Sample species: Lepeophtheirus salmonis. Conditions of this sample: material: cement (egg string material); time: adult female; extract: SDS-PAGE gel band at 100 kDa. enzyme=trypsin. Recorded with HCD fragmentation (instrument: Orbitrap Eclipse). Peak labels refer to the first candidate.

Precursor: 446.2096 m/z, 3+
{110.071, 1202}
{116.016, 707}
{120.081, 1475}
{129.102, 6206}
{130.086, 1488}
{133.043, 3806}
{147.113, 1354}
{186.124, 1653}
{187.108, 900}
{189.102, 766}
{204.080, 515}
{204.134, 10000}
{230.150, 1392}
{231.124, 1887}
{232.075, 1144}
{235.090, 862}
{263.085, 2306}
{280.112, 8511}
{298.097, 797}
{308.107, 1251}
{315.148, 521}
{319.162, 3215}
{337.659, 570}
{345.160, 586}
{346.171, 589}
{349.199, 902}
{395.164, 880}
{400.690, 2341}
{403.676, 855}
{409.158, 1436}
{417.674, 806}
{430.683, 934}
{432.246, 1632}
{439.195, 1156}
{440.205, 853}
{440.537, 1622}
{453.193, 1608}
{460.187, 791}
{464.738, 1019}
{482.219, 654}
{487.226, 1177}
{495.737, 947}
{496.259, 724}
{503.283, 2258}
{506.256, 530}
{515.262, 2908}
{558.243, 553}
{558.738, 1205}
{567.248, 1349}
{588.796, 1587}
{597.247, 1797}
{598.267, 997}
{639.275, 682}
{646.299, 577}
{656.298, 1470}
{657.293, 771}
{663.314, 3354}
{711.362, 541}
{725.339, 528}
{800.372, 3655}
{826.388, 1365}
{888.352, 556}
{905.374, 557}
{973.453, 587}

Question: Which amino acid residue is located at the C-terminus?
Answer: Lysine, K.

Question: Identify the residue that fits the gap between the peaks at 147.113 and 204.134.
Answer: Measured gap 57.021 versus residue mass 57.021: a match to glycine (G).

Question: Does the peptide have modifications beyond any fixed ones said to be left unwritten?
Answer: Yes, the peptide is modified: carbamidomethylation on C1 and carbamidomethylation on C6.

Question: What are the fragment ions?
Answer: 147.113 y1 +K; 204.134 y2 +G; 319.162 y3 +D; 432.246 y4 +I; 503.283 y5 +A; 663.314 y6 +C[Carbamidomethyl]; 800.372 y7 +H; 400.690 y7(2+); 464.738 y8(2+) +K; 515.262 y9(2+) +T; 588.796 y10(2+) +F; 308.107 b2 +C[Carbamidomethyl]F; 409.158 b3 +T; 337.659 b5(2+) +KH; 417.674 b6(2+) +C[Carbamidomethyl]; 905.374 b7 +A; 453.193 b7(2+); 567.248 b9(2+) +ID; 129.102 y1-H2O; 130.086 y1-NH3; 186.124 y2-H2O; 187.108 y2-NH3; 506.256 y9-H2O(2+); 656.298 b5-H2O; 888.352 b7-NH3; 558.243 b9-H2O(2+); 558.738 b9-NH3(2+); 133.043 a1; 280.112 a2; 440.205 precursor-H2O(3+); 440.537 precursor-NH3(3+); 204.080 int. C[Carbamidomethyl]A-CO; 230.150 int. TK; 232.075 int. C[Carbamidomethyl]A; 298.097 int. HC[Carbamidomethyl]; 345.160 int. C[Carbamidomethyl]AI; 460.187 int. C[Carbamidomethyl]AID; 482.219 int. HC[Carbamidomethyl]AI; 110.071 immonium H; 120.081 immonium F

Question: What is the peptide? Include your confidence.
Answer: C[Carbamidomethyl]FTKHC[Carbamidomethyl]AIDGK
Confidence: confident

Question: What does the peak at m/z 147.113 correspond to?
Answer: m/z 147.113 is y1: the last residue (K), charge 1+.